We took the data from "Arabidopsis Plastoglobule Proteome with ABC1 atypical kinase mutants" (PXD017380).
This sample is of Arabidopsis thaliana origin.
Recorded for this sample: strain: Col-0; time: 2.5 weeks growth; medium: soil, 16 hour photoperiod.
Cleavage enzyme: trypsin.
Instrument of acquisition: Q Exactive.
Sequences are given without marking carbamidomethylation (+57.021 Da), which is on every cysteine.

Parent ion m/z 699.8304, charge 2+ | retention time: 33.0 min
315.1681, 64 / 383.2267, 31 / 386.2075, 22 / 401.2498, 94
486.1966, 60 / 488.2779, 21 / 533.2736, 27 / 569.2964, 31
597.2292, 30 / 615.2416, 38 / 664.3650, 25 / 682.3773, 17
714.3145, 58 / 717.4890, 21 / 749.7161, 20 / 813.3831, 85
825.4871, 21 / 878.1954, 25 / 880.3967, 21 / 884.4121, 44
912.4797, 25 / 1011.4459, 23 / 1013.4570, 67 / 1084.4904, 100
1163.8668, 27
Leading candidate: NSLAEAVVEGTGDH
Estimated confidence: confident, 99%
Modified residues: none
Monoisotopic mass: 1397.6423 Da
Precursor error: +2.8 ppm
Matched intensity: 57%
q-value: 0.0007
Measured neutral mass: 1397.646 Da
Fragment annotation:
315.1681, 64 b3 / 383.2267, 31 unknown / 386.2075, 22 b4 / 401.2498, 94 unknown
486.1966, 60 y5 / 488.2779, 21 unknown / 533.2736, 27 unknown / 569.2964, 31 unknown
597.2292, 30 y6-H2O / 615.2416, 38 y6 / 664.3650, 25 unknown / 682.3773, 17 unknown
714.3145, 58 y7 / 717.4890, 21 unknown / 749.7161, 20 unknown / 813.3831, 85 y8
825.4871, 21 unknown / 878.1954, 25 unknown / 880.3967, 21 unknown / 884.4121, 44 y9
912.4797, 25 unknown / 1011.4459, 23 unknown / 1013.4570, 67 y10 / 1084.4904, 100 y11
1163.8668, 27 unknown